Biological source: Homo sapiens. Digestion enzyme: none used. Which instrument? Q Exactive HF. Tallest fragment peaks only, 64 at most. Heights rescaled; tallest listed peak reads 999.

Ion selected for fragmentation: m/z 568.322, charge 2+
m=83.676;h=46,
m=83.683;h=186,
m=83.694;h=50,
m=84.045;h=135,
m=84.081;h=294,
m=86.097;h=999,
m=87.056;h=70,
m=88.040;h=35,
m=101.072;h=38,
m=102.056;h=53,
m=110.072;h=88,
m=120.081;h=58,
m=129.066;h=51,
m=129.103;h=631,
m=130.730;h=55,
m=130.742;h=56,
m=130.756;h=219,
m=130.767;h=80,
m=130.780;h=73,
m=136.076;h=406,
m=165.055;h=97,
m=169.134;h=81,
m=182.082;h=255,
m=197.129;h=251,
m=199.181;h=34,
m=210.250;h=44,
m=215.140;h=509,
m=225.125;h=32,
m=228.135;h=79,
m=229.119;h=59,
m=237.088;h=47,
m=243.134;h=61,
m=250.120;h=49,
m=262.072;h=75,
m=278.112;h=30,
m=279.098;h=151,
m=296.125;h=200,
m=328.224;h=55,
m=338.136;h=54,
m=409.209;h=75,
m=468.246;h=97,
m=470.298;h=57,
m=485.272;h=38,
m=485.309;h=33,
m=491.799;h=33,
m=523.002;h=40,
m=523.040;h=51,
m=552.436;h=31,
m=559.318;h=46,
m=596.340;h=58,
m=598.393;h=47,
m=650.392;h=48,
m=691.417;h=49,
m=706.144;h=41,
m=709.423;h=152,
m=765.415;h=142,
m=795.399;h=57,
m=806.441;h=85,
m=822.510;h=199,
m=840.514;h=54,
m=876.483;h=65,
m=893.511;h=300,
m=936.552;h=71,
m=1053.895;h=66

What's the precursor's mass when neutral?
Mass (neutral) 1134.629 Da, computed as (m/z − 1.00728) × 2.

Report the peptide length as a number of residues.
Number of residues: 9.

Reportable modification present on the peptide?
None to report.

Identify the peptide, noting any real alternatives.
EIKDKLLNY
Confidence in the match: 99%

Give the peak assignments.
182.08 y(1); 296.13 y(2); 409.21 y(3); 650.39 y(5); 765.42 y(6); 893.51 y(7); 243.13 b(2); 840.51 b(7); 278.11 y(2)-H2O; 279.10 y(2)-NH3; 876.48 y(7)-NH3; 225.13 b(2)-H2O; 468.25 b(4)-H2O; 596.34 b(5)-H2O; 709.42 b(6)-H2O; 822.51 b(7)-H2O; 936.55 b(8)-H2O; 102.06 a(1); 215.14 a(2); 559.32 precursor-H2O 2+; 228.14 int. LN; 470.30 int. DKLL; 485.31 int. IKDK; 84.05 E-H2O immonium; 84.08 K-NH3 immonium; 86.10 L/I immonium; 87.06 N immonium; 88.04 D immonium; 136.08 Y immonium

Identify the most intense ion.
The ion L/I immonium gives the peak at m/z 86.097; it corresponds to the immonium ion of leucine or isoleucine.